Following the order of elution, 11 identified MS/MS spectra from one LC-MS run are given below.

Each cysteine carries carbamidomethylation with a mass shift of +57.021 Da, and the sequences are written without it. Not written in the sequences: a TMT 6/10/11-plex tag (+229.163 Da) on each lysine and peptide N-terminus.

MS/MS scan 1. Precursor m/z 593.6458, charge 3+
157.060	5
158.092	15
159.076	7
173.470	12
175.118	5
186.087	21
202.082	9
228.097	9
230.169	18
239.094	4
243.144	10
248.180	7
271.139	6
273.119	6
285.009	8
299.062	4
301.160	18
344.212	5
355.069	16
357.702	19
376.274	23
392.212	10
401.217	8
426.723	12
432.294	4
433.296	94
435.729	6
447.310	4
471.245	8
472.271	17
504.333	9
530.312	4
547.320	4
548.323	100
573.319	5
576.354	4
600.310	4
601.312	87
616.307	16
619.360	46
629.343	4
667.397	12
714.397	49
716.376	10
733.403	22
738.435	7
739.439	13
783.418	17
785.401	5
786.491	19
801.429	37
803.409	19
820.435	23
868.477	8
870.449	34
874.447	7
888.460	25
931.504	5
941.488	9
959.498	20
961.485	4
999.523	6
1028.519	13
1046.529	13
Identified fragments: 376.274: y1 +K; 433.296: y2 +G; 548.323: y3 +D; 619.360: y4 +A; 733.403: y5 +N; 820.435: y6 +S; 344.212: b1 +N; 472.271: b2 +Q; 601.312: b3 +E; 714.397: b4 +L; 801.429: b5 +S; 888.460: b6 +S; 959.498: b7 +A; 1046.529: b8 +S; 530.312: y3-H2O; 716.376: y5-NH3; 803.409: y6-NH3; 874.447: y7-NH3; 961.485: y8-NH3; 783.418: b5-H2O; 870.449: b6-H2O; 941.488: b7-H2O; 1028.519: b8-H2O; 573.319: a3; 931.504: a7; 158.092: internal NA-CO; 159.076: internal SA; 186.087: internal NA; 202.082: internal SN; 273.119: internal ASN; 230.169: whole tag
Candidate: NQELSSASNADGK (0.99)
Bond coverage: 12 of 12
Protein match: Zn(2)-C6 fungal-type domain-containing protein (CTHT_0010020, G0S0H3)
Protein's organism: Chaetomium thermophilum
Measured neutral mass: 1777.916 Da

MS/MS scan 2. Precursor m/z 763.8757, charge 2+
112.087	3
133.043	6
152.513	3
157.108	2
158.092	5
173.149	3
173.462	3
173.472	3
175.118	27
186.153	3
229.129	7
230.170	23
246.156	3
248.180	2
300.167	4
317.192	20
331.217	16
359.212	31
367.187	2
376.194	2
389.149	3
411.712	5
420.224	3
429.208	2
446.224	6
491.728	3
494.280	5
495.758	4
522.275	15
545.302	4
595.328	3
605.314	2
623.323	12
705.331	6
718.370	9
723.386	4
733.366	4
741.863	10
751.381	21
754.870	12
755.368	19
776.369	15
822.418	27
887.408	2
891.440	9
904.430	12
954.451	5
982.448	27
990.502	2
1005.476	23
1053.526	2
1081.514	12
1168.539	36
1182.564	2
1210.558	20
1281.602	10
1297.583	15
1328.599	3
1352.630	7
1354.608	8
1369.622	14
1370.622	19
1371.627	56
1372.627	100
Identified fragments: 175.118: y1 +R; 246.156: y2 +A; 317.192: y3 +A; 545.302: y5 +VE; 705.331: y6 +C; 776.369: y7 +A; 904.430: y8 +Q; 1005.476: y9 +T; 1168.539: y10 +Y; 359.212: b1 +E; 522.275: b2 +Y; 623.323: b3 +T; 751.381: b4 +Q; 822.418: b5 +A; 982.448: b6 +C; 1081.514: b7 +V; 1210.558: b8 +E; 1281.602: b9 +A; 1352.630: b10 +A; 157.108: y1-H2O; 158.092: y1-NH3; 229.129: y2-NH3; 300.167: y3-NH3; 429.208: y4-NH3; 887.408: y8-NH3; 605.314: b3-H2O; 733.366: b4-H2O; 331.217: a1; 494.280: a2; 595.328: a3; 723.386: a4; 954.451: a6; 1053.526: a7; 1182.564: a8; 754.870: parent-H2O^2+; 755.368: parent-NH3^2+; 389.149: internal CVE; 112.087: immonium R-NH3; 133.043: immonium C(cam); 230.170: whole tag
Candidate: EYTQACVEAAR (0.99)
Bond coverage: 10 of 10
Protein match: Orotidine 5'-phosphate decarboxylase (CTHT_0006880, G0RYJ1)
Protein's organism: Chaetomium thermophilum
Measured neutral mass: 1525.737 Da

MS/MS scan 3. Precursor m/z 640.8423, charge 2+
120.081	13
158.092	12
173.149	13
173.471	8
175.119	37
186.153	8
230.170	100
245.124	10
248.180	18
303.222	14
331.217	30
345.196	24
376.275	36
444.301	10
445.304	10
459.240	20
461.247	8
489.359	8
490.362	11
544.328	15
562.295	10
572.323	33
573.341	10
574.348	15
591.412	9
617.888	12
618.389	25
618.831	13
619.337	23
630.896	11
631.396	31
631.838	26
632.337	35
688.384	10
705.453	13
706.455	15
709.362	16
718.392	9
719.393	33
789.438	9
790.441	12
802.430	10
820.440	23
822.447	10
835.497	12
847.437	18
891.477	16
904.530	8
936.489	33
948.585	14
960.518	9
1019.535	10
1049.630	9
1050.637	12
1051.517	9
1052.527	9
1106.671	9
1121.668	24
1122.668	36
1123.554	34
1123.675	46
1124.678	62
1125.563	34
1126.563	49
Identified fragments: 175.119: y1 +R; 461.247: y4 +AQS; 562.295: y5 +T; 709.362: y6 +F; 822.447: y7 +L; 936.489: y8 +N; 345.196: b1 +D; 459.240: b2 +N; 572.323: b3 +L; 719.393: b4 +F; 820.440: b5 +T; 891.477: b6 +A; 1019.535: b7 +Q; 158.092: y1-NH3; 245.124: y2-NH3; 802.430: b5-H2O; 544.328: a3; 631.838: parent-H2O^2+; 120.081: immonium F; 230.170: whole tag; 632.337: parent-H2O^2+ isotope
Candidate: DNLFTAQSR (0.99)
Bond coverage: 8 of 8
Protein match: Uncharacterized protein (CTHT_0062650, G0SE67)
Protein's organism: Chaetomium thermophilum
Measured neutral mass: 1279.670 Da

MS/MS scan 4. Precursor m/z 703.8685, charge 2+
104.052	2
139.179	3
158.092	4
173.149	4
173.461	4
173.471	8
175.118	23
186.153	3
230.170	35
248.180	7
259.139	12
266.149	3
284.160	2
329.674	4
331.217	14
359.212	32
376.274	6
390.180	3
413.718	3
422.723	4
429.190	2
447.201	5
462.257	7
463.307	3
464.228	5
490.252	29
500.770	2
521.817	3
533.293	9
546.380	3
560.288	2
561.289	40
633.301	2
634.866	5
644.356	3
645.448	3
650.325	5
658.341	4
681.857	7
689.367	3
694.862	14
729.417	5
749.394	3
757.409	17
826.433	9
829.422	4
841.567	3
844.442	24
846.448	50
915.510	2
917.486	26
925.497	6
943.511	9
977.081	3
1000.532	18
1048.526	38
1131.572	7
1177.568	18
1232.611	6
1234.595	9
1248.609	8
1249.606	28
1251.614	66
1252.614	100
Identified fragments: 175.118: y1 +R; 464.228: y4 +GMT; 650.325: y6 +SV; 749.394: y7 +V; 846.448: y8 +P; 917.486: y9 +A; 1048.526: y10 +M; 359.212: b1 +E; 490.252: b2 +M; 561.289: b3 +A; 658.341: b4 +P; 757.409: b5 +V; 844.442: b6 +S; 943.511: b7 +V; 1000.532: b8 +G; 1131.572: b9 +M; 1232.611: b10 +T; 158.092: y1-NH3; 259.139: y2-NH3; 390.180: y3-NH3; 447.201: y4-NH3; 633.301: y6-NH3; 829.422: y8-NH3; 826.433: b6-H2O; 925.497: b7-H2O; 331.217: a1; 462.257: a2; 533.293: a3; 729.417: a5; 915.510: a7; 694.862: parent-H2O^2+; 266.149: internal PVS-H2O; 284.160: internal PVS; 104.052: immonium M; 230.170: whole tag
Candidate: EMAPVSVGMTR (0.99)
Bond coverage: 10 of 10
Protein match: Beta-mannosidase B (CTHT_0073870, G0SHY9)
Protein's organism: Chaetomium thermophilum
Measured neutral mass: 1405.722 Da

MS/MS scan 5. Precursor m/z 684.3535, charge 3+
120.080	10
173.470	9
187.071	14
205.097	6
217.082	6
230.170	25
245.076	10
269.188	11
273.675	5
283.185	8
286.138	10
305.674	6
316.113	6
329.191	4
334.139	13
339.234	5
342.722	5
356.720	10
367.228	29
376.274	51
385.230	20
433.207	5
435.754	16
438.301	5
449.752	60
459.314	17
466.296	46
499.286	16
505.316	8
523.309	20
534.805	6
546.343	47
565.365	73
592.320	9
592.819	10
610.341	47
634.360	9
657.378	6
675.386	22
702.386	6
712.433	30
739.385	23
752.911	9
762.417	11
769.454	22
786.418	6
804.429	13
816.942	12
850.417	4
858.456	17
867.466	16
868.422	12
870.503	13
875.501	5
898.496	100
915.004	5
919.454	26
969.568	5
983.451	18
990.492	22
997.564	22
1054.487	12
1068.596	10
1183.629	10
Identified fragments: 376.274: y1 +K; 523.309: y2 +M[Oxidation]; 610.341: y3 +S; 305.674: y3^2+; 739.385: y4 +E; 868.422: y5 +E; 983.451: y6 +D; 1054.487: y7 +A; 367.228: b1 +H; 466.296: b2 +V; 565.365: b3 +V; 283.185: b3^2+; 712.433: b4 +F; 356.720: b4^2+; 769.454: b5 +G; 385.230: b5^2+; 898.496: b6 +E; 449.752: b6^2+; 997.564: b7 +V; 499.286: b7^2+; 1068.596: b8 +A; 534.805: b8^2+; 1183.629: b9 +D; 592.320: b9^2+; 459.314: y2-CH4SO; 546.343: y3-CH4SO; 273.675: y3-CH4SO^2+; 675.386: y4-CH4SO; 804.429: y5-CH4SO; 850.417: y5-H2O; 919.454: y6-CH4SO; 990.492: y7-CH4SO; 339.234: a1; 438.301: a2; 870.503: a6; 969.568: a7; 187.071: internal GE; 205.097: internal FG; 217.082: internal ES; 245.076: internal DE; 286.138: internal GEV; 316.113: internal ADE; 334.139: internal FGE; 433.207: internal VFGE; 120.080: immonium F; 230.170: whole tag; 592.819: b9^2+ isotope
Candidate: HVVFGEVADEESM[Oxidation]K (0.99)
Bond coverage: 13 of 13
Protein match: Peptidyl-prolyl cis-trans isomerase (CTHT_0055370, G0SBZ8)
Protein's organism: Chaetomium thermophilum
Measured neutral mass: 2050.039 Da

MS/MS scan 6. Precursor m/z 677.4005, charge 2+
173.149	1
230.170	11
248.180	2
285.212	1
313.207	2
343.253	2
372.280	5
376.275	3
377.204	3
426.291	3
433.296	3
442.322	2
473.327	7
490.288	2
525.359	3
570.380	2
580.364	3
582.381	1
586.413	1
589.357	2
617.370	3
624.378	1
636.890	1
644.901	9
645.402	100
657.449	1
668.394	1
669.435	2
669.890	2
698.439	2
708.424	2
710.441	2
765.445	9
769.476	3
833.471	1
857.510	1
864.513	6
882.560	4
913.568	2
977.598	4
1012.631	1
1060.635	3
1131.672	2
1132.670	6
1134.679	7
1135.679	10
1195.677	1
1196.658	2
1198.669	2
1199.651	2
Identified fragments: 376.275: y1 +K; 433.296: y2 +G; 580.364: y3 +F; 708.424: y4 +Q; 765.445: y5 +G; 864.513: y6 +V; 977.598: y7 +I; 377.204: b1 +M[Oxidation]; 490.288: b2 +I; 589.357: b3 +V; 426.291: b2-CH4SO; 525.359: b3-CH4SO; 582.381: b4-CH4SO; 710.441: b5-CH4SO; 857.510: b6-CH4SO; 645.402: parent-CH4SO^2+; 668.394: parent-H2O^2+; 230.170: whole tag
Candidate: M[Oxidation]IVGQFGK (0.90)
Bond coverage: 7 of 7
Protein match: Probable lysine--tRNA ligase, cytoplasmic (CTHT_0044380, G0S934)
Protein's organism: Chaetomium thermophilum
Measured neutral mass: 1352.786 Da

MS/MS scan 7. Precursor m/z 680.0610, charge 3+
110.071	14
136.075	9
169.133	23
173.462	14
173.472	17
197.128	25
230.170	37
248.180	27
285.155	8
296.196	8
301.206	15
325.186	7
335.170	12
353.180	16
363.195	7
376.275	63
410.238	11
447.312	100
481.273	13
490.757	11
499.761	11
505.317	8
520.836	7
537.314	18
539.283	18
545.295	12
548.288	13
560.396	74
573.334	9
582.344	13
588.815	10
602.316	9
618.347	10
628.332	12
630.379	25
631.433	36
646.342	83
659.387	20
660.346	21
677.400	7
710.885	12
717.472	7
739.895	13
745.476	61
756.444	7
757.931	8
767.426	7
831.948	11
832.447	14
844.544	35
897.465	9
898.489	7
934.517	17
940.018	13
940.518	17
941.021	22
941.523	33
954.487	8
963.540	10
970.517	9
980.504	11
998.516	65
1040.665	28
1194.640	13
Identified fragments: 376.275: y1 +K; 447.312: y2 +A; 560.396: y3 +L; 631.433: y4 +A; 745.476: y5 +N; 844.544: y6 +V; 1040.665: y8 +PV; 520.836: y8^2+; 301.206: b1 +A; 545.295: b3 +PM[Oxidation]; 646.342: b4 +T; 897.465: b7 +PPG; 998.516: b8 +T; 1194.640: b10 +PV; 582.344: b4-CH4SO; 628.332: b4-H2O; 934.517: b8-CH4SO; 980.504: b8-H2O; 618.347: a4; 970.517: a8; 169.133: internal PV-CO; 197.128: internal PV; 285.155: internal VNA; 296.196: internal PVV; 353.180: internal TPPG; 410.238: internal PVVN; 481.273: internal PVVNA; 230.170: whole tag
Candidate: APM[Oxidation]TPPGTPVVNALAK (0.99)
Bond coverage: 11 of 15
Protein match: inositol-3-phosphate synthase (CTHT_0052500, G0SDP4)
Protein's organism: Chaetomium thermophilum
Measured neutral mass: 2037.161 Da

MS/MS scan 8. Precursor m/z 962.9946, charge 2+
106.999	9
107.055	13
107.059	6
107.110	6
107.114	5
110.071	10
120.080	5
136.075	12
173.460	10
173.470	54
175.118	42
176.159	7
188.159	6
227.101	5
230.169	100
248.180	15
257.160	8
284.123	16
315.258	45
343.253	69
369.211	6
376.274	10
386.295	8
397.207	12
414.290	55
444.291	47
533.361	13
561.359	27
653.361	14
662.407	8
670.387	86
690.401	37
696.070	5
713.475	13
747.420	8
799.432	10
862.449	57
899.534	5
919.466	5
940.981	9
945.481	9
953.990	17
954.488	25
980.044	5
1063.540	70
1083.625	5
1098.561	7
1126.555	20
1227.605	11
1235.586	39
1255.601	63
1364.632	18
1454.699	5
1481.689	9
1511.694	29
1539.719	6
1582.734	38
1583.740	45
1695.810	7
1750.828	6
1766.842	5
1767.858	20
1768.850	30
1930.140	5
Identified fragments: 175.118: y1 +R; 444.291: y4 +GIV; 670.387: y6 +PE; 799.432: y7 +E; 1063.540: y9 +TY; 1235.586: y11 +GD; 1364.632: y12 +E; 1511.694: y13 +F; 1582.734: y14 +A; 343.253: b1 +I; 414.290: b2 +A; 561.359: b3 +F; 690.401: b4 +E; 747.420: b5 +G; 862.449: b6 +D; 1126.555: b8 +TY; 1255.601: b9 +E; 1481.689: b11 +PE; 257.160: y2-NH3; 653.361: y6-NH3; 945.481: b7-H2O; 315.258: a1; 386.295: a2; 533.361: a3; 662.407: a4; 1098.561: a8; 1227.605: a9; 953.990: parent-H2O^2+; 954.488: parent-NH3^2+; 227.101: internal EP; 284.123: internal PEG; 397.207: internal PEGI; 120.080: immonium F; 136.075: immonium Y; 230.169: whole tag; 1583.740: y14 isotope
Candidate: IAFEGDTYEPEGIVR (0.99)
Bond coverage: 10 of 14
Protein match: Uncharacterized protein (CTHT_0065700, G0SGB2)
Protein's organism: Chaetomium thermophilum
Measured neutral mass: 1923.975 Da

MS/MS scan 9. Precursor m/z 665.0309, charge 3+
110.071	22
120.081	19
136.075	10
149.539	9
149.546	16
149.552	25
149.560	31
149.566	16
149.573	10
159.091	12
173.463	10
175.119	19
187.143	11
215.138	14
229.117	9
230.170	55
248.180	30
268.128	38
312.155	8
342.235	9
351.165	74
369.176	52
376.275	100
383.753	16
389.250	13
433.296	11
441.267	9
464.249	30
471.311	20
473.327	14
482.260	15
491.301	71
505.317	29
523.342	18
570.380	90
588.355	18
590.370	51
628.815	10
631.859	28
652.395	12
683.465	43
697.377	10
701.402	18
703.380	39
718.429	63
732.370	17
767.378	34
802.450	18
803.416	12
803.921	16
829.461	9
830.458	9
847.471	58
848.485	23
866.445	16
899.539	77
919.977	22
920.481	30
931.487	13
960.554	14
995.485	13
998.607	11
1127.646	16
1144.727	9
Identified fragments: 376.275: y1 +K; 505.317: y2 +E; 767.378: y4 +DM[Oxidation]; 866.445: y5 +V; 995.485: y6 +E; 471.311: b3 +AVA; 570.380: b4 +V; 683.465: b5 +I; 899.539: b7 +TD; 998.607: b8 +V; 1127.646: b9 +E; 588.355: y3-CH4SO; 703.380: y4-CH4SO; 802.450: y5-CH4SO; 931.487: y6-CH4SO; 230.170: whole tag
Candidate: AVAVITDVEVDM[Oxidation]EK (0.90)
Bond coverage: 9 of 13
Protein match: Cytidine deaminase (CTHT_0057810, G0SCN0)
Protein's organism: Chaetomium thermophilum
Measured neutral mass: 1992.071 Da

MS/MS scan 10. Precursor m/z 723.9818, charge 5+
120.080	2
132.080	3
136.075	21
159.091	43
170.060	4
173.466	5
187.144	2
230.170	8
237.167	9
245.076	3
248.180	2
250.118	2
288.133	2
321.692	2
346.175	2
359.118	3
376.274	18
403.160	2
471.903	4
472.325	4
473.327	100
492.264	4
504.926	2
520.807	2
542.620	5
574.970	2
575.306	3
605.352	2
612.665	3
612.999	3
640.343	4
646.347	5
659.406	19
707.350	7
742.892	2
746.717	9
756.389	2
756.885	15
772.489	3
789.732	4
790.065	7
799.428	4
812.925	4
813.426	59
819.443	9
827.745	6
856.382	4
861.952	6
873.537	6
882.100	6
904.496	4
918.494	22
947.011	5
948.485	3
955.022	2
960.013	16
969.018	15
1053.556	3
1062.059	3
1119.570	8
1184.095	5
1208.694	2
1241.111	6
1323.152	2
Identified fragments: 376.274: y1 +K; 473.327: y2 +P; 237.167: y2^2+; 659.406: y3 +W; 772.489: y4 +L; 873.537: y5 +T; 492.264: b2 +FD; 605.352: b3 +L; 819.443: b5 +VD; 948.485: b6 +E; 707.350: b10^2+; 471.903: b10^3+; 756.885: b11^2+ +V; 504.926: b11^3+; 813.426: b12^2+ +L; 542.620: b12^3+; 861.952: b13^2+ +P; 574.970: b13^3+; 918.494: b14^2+ +L; 612.665: b14^3+; 969.018: b15^2+ +T; 646.347: b15^3+; 1062.059: b16^2+ +W; 1119.570: b17^2+ +D; 746.717: b17^3+; 1184.095: b18^2+ +E; 789.732: b18^3+; 1241.111: b19^2+ +N; 827.745: b19^3+; 882.100: b20^3+ +Y; 321.692: y3-NH3^2+; 960.013: b15-H2O^2+; 245.076: internal DE; 288.133: internal TW; 359.118: internal DEN; 403.160: internal TWD; 120.080: immonium F; 136.075: immonium Y; 159.091: immonium W; 230.170: whole tag; 575.306: b13^3+ isotope; 612.999: b14^3+ isotope; 790.065: b18^3+ isotope
Candidate: FDLVDEHGRDVLPLTWDENYVTLWPK (0.99)
Bond coverage: 20 of 25
Protein match: Hydrolase-like protein (CTHT_0049390, G0SB94)
Protein's organism: Chaetomium thermophilum
Measured neutral mass: 3614.873 Da

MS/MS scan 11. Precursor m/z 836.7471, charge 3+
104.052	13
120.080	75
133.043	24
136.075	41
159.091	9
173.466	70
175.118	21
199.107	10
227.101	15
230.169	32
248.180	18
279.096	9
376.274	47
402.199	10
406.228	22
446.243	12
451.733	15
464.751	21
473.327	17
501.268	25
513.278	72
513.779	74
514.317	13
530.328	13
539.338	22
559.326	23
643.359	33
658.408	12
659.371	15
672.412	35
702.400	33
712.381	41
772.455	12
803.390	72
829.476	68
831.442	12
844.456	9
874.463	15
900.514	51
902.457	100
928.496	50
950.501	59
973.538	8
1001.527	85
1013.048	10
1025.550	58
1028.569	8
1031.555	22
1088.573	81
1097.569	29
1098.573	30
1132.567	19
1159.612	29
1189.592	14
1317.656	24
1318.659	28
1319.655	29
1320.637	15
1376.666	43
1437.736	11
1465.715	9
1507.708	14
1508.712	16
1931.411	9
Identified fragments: 175.118: y1 +R; 530.328: y4 +EII; 659.371: y5 +E; 772.455: y6 +L; 829.476: y7 +G; 900.514: y8 +A; 1031.555: y9 +M; 1088.573: y10 +G; 1159.612: y11 +A; 1376.666: y13 +GC; 1507.708: y14 +M; 514.317: b3 +GNI; 643.359: b4 +E; 803.390: b5 +C; 902.457: b6 +V; 1001.527: b7 +V; 1132.567: b8 +M; 1189.592: b9 +G; 874.463: a6; 973.538: a7; 104.052: immonium M; 133.043: immonium C(cam); 230.169: whole tag; 1508.712: y14 isotope
Candidate: GNIECVVMGCAGMAGLEEIIR (0.99)
Bond coverage: 16 of 20
Protein match: Hydantoin racemase-like protein (CTHT_0041880, G0SAD4)
Protein's organism: Chaetomium thermophilum
Measured neutral mass: 2507.219 Da

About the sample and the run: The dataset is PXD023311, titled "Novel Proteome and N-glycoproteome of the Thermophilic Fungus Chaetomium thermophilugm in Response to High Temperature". The sample derives from Thermochaetoides thermophila. The sample: strain: CGMCC 3.17990; material: mycelium; medium: CCM medium; time: 3 days growth; temperature: 30, 50 and 55 °C mixed in one TMT set; fraction: 6. The digestion used trypsin. Spectra from Q Exactive Plus, fragmentation method HCD.